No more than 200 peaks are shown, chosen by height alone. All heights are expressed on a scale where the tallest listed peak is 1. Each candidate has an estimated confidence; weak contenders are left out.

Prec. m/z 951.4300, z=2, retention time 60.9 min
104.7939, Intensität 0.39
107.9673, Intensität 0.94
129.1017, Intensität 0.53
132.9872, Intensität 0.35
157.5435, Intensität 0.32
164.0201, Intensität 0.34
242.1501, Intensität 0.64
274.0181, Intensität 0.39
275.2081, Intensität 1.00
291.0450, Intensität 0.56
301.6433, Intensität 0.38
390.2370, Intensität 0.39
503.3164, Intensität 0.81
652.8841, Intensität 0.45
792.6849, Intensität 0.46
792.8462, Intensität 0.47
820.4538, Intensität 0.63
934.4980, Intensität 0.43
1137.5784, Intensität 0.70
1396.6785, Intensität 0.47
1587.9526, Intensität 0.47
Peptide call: TSDSN[Deamidated]GSDGPYSMVLDKK, 60%; else TSDSNGSDGPYSMVLDKK with an M+1 precursor, 25%
Either deamidation, or the instrument picked a heavier isotope.
What each peak is for the first candidate: 275.2081 = y2+ | 503.3164 = y4+ | 1137.5784 = y10+ | 820.4538 = y7+ | 129.1017 = y1-H2O+ | 1396.6785 = y13+ | 390.2370 = y3+

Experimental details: Organisms in this study: Physcomitrium patens and Arabidopsis thaliana. The protease used was trypsin. Note that the instrument was Q Exactive.